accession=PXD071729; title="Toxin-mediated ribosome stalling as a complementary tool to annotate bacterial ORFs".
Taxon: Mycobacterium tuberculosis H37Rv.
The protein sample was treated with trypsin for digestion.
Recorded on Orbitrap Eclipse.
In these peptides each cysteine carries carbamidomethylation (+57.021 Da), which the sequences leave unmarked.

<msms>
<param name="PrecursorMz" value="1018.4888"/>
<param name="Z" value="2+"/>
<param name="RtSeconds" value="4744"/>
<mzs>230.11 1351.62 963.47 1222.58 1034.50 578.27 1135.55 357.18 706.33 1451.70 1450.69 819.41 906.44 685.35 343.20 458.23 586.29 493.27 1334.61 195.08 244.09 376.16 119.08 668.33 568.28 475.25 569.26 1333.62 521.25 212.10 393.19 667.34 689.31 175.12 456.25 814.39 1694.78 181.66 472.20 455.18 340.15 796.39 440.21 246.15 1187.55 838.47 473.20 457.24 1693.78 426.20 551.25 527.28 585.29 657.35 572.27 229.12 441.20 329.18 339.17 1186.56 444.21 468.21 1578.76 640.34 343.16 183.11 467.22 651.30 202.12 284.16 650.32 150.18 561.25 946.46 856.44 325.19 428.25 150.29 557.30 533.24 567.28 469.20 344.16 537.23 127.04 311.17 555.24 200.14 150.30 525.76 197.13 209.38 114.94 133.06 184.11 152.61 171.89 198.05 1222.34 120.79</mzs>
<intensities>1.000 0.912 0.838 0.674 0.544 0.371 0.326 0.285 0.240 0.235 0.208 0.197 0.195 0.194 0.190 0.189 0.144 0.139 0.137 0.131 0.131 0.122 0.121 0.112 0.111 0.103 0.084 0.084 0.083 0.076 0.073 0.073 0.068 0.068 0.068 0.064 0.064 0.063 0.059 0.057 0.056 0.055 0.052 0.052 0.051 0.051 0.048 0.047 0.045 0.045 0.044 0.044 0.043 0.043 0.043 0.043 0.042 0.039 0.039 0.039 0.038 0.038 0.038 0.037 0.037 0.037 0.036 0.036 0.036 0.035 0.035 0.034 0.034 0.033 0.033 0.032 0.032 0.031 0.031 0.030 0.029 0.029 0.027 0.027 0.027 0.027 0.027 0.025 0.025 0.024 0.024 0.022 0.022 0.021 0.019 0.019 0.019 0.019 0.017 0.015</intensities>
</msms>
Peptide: TQIDQVESTAGSLQGQW[Dioxidation]R, 0.90
Molecular formula: C84H134N26O33 | Calculated mass: 2034.9607 Da | Precursor mass error: +1.2 ppm | Share of listed intensity explained: 79% | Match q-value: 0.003 | Protein match: ESAT-6-like protein EsxB (esxB, P9WNK5) | Protein positions: 27-44 | Species: Mycobacterium tuberculosis | Residues whose order the peaks leave open: T1-Q2
Peak annotations:
y1 175.12
y2 393.19
y3 521.25
y4 578.27
y5 706.33
y6 819.41
y7 906.44
y8 963.47
y9 1034.50
y10 1135.55
y10^2+ 568.28
y11 1222.58
y12 1351.62
y13 1450.69
y14 1578.76
y15 1693.78
b2 230.11
b3 343.20
b4 458.23
b5 586.29
b6 685.35
b7 814.39
y2-NH3 376.16
y4-NH3 561.25
y12-H2O 1333.62
y12-NH3 1334.61
b2-H2O 212.10
b3-H2O 325.19
b4-H2O 440.21
b5-NH3 569.26
b6-H2O 667.34
b6-NH3 668.33
b7-H2O 796.39
a2 202.12
internal-ID 229.12
internal-DQ 244.09
internal-SLQ-H2O 311.17
internal-SLQ 329.18
internal-DQV 343.16
internal-QID 357.18
internal-QVES 444.21
internal-IDQV 456.25
internal-DQVE 472.20
y13 isotope 1451.70
y15 isotope 1694.78